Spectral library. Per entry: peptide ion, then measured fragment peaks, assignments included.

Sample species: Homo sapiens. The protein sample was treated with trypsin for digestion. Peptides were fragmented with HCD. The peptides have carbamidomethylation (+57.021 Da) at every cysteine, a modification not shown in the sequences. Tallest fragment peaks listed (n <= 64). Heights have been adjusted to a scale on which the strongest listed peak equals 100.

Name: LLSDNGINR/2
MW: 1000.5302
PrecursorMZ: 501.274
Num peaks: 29
175.120 6 y1
185.166 6
187.109 1
199.181 65 a2
201.124 2 int LS
203.067 1 int SD
211.108 1
213.160 3
227.176 15 b2
232.141 4
272.136 3 y2-NH3
289.163 6 y2
314.209 2 b3
402.247 3 y3
459.272 8 y4
460.268 1
556.286 6 y5-NH3
573.313 43 y5
671.311 2 y6-NH3
675.345 2
688.341 12 y6
757.361 3 y7-H2O
758.351 7 y7-NH3
772.368 2
775.373 100 y7
785.355 4
789.388 7
870.449 2 y8-H2O
888.457 9 y8
Reliability: confident